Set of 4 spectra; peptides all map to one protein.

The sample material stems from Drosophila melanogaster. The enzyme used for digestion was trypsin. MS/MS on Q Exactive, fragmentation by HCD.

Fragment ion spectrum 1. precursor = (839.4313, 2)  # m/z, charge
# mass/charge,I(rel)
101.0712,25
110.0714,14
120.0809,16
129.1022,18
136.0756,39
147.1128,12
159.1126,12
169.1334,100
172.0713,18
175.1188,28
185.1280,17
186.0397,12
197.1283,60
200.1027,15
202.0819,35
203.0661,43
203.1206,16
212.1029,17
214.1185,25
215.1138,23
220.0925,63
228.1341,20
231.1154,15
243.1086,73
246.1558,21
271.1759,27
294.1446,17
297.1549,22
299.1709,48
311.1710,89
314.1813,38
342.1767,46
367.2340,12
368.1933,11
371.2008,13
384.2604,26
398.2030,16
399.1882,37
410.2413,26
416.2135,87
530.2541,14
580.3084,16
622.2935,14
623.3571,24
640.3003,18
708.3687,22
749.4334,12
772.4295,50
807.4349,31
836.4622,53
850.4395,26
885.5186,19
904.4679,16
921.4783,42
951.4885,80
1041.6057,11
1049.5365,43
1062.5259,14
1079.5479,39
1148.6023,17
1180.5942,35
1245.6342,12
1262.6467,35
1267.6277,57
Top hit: GGGAVGGPSPLAQVNPVNS - 0.99
Fragment matches:
y(2)	220.09
y(4)	416.21
y(5)	530.25
b(3)	172.07
b(4)	243.11
b(5)	342.18
b(9)	640.30
b(11)	850.44
b(12)	921.48
b(13)	1049.54
b(14)	1148.60
b(15)	1262.65
y(2)-H2O	202.08
y(2)-NH3	203.07
y(4)-H2O	398.20
y(4)-NH3	399.19
b(9)-H2O	622.29
a(4)	215.11
a(5)	314.18
internal GGP	212.10
internal VGG	214.12
internal GAV	228.13
internal AQV	299.17
internal VNP	311.17
internal PLAQ	410.24
imm Q	101.07

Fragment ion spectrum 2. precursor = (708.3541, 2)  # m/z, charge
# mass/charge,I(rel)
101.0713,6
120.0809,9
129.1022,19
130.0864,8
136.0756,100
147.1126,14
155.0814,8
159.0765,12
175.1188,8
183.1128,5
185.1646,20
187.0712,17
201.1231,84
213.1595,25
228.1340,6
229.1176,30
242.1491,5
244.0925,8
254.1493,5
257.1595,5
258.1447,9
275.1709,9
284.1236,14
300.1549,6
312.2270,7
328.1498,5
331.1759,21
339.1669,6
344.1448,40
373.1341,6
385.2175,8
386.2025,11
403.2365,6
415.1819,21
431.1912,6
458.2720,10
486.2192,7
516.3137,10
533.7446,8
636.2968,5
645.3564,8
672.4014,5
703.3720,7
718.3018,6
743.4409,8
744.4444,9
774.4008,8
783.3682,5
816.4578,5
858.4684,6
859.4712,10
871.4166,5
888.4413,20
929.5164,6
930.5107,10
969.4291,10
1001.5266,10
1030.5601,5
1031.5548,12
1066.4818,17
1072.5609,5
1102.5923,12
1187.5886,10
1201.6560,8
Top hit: DIDALNEELQQK - 0.99
Fragment matches:
y(1)	147.11
y(2)	275.17
y(4)	516.31
y(5)	645.36
y(6)	774.40
y(7)	888.44
y(8)	1001.53
y(9)	1072.56
y(10)	1187.59
b(2)	229.12
b(3)	344.14
b(4)	415.18
y(1)-H2O	129.10
y(1)-NH3	130.09
y(2)-H2O	257.16
y(2)-NH3	258.14
y(3)-H2O	385.22
y(3)-NH3	386.20
y(7)-NH3	871.42
a(2)	201.12
internal IDA	300.15
internal NEE	373.13
internal LNEE	486.22
imm Q	101.07

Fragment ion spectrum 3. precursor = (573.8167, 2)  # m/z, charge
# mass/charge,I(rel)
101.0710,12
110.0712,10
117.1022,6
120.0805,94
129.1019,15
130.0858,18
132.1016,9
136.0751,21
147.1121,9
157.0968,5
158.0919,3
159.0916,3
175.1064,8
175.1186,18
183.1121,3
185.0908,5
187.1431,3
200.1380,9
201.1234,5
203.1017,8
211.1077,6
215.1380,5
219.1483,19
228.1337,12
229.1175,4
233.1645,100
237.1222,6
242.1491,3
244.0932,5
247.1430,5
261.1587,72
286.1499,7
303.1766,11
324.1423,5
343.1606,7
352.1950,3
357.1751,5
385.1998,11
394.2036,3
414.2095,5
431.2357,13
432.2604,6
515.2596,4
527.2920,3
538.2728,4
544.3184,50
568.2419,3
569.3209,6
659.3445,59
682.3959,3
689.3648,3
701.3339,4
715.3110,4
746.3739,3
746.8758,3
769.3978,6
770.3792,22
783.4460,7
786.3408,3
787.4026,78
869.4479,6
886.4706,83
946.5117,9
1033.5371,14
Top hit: LFVQDLQQR - 0.99
Fragment matches:
y(1)	175.12
y(2)	303.18
y(3)	431.24
y(4)	544.32
y(5)	659.34
y(6)	787.40
y(6)++	394.20
y(7)	886.47
y(8)	1033.54
b(2)	261.16
y(1)-NH3	158.09
y(2)-NH3	286.15
y(3)-NH3	414.21
y(4)-NH3	527.29
y(6)-H2O	769.40
y(6)-NH3	770.38
y(6)-H2O++	385.20
y(7)-NH3	869.45
a(2)	233.16
internal VQ-CO	200.14
internal DL-CO	201.12
internal FV-CO	219.15
internal VQ	228.13
internal DL	229.12
internal LQ	242.15
internal QD	244.09
internal FV	247.14
internal VQD	343.16
internal QDL	357.18
imm Q	101.07
imm F	120.08

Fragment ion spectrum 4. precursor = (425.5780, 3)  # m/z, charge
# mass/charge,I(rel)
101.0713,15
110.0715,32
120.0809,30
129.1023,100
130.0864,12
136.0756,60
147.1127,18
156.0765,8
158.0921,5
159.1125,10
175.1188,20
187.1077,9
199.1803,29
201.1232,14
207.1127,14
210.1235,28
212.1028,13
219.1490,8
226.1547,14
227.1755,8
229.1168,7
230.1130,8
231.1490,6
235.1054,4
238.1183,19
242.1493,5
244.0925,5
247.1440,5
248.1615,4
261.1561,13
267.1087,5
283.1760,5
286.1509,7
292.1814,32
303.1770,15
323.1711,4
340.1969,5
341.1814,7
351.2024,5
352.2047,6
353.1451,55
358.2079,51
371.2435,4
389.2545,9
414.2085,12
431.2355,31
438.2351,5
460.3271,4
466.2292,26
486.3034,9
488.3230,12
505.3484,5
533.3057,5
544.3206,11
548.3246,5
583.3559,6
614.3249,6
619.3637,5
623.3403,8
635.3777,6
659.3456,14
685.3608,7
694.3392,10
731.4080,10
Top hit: KLFVQDLQQR - 0.99
Fragment matches:
y(1)	175.12
y(2)	303.18
y(3)	431.24
y(4)	544.32
y(5)	659.35
b(3)	389.25
b(4)	488.32
b(6)	731.41
y(1)-NH3	158.09
y(2)-NH3	286.15
y(3)-NH3	414.21
b(3)-H2O	371.24
a(4)	460.33
imm Q	101.07
imm F	120.08

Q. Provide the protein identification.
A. Kinesin heavy chain (Khc, P17210).

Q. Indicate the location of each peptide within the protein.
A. DIDALNEELQQK (531-542), KLFVQDLQQR (822-831), LFVQDLQQR (823-831), GGGAVGGPSPLAQVNPVNS (957-975).

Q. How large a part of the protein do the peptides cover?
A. The coverage comes to 41 of 975 residues, or 4%.